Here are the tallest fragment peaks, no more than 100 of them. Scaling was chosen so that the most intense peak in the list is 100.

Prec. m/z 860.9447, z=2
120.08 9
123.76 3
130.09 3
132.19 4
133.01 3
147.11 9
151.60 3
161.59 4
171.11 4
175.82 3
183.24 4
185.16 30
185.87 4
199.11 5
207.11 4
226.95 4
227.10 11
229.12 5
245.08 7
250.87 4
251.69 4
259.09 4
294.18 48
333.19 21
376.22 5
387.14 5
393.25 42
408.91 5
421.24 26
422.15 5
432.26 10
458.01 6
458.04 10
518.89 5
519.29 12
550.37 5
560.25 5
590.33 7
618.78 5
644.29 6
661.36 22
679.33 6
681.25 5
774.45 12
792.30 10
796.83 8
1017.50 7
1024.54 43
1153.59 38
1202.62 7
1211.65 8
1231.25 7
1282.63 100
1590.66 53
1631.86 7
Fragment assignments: 1282.63 y_11, 1024.54 y_9, 1153.59 y_10, 421.24 b_4-H2O, 661.36 y_6, 333.19 y_2, 774.45 y_7, 519.29 y_4, 227.10 b_2, 432.26 y_3, 147.11 y_1, 590.33 y_5, 679.33 b_6-H2O, 422.15 int. EEY, 199.11 a_2, 229.12 int. VE, 259.09 int. EE, 130.09 y_1-NH3
Leading candidate: EPLVEEYSIAASVWK (very high)
Calculated mass: 1719.8720 Da; Error: +1.7 ppm; Explained intensity: 49%; Cleavages seen: 11 of 14; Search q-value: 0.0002; Species: Arabidopsis thaliana; Precursor neutral mass: 1719.875 Da

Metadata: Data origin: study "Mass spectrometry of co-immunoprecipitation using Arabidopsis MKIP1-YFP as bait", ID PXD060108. Sample source (organism): Arabidopsis thaliana. Sample conditions: strain: Col-0; extract: anti-YFP co-immunoprecipitate. Proteins were cut into peptides with trypsin. Spectrometer: Q Exactive. Fragment m/z values are singly charged equivalents where a charge could be assigned, and as recorded otherwise.